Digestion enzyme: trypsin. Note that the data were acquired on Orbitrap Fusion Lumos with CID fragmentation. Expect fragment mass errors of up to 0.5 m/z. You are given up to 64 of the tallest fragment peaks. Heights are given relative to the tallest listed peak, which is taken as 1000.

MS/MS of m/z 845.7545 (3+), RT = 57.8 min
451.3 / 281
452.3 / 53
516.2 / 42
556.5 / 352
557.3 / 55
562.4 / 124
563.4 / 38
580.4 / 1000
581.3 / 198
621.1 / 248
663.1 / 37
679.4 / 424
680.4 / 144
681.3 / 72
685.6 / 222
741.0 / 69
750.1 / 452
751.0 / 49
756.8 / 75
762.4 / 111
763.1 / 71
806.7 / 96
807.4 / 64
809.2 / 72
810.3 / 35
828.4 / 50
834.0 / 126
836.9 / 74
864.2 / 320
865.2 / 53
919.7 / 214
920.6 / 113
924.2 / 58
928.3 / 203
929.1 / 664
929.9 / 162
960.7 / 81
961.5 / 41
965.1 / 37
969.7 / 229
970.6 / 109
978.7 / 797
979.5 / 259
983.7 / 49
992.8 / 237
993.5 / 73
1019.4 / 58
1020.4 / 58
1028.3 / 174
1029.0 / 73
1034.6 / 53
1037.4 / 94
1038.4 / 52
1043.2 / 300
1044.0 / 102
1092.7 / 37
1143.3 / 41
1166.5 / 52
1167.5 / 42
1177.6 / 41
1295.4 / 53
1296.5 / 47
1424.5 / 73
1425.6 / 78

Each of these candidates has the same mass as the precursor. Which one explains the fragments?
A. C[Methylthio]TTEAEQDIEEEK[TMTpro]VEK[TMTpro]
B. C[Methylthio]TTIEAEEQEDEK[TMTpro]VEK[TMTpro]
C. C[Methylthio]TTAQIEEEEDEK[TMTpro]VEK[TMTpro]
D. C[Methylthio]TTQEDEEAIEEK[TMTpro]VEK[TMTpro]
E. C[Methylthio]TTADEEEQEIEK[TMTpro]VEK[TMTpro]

Option A. Number of matched b and y ions: 24 for A, 13 for B, 14 for C, 15 for D and 12 for E.

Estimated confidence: 99%
Fragment annotation:
mz,ion
451.3,y1
580.4,y2
679.4,y3
556.5,y4 2+
621.1,y5 2+
685.6,y6 2+
750.1,y7 2+
806.7,y8 2+
864.2,y9 2+
928.3,y10 2+
992.8,y11 2+
1028.3,y12 2+
1092.7,y13 2+
1143.3,y14 2+
762.4,y14 3+
809.2,b7
924.2,b8
1037.4,b9
1166.5,b10
1295.4,b11
1424.5,b12
929.1,b13 2+
978.7,b14 2+
1043.2,b15 2+
562.4,y2-H2O
663.1,b6-H2O
969.7,b14-H2O 2+
452.3,y1 iso1
581.3,y2 iso1
680.4,y3 iso1
810.3,b7 iso1
1038.4,b9 iso1
1167.5,b10 iso1
1296.5,b11 iso1
1425.6,b12 iso1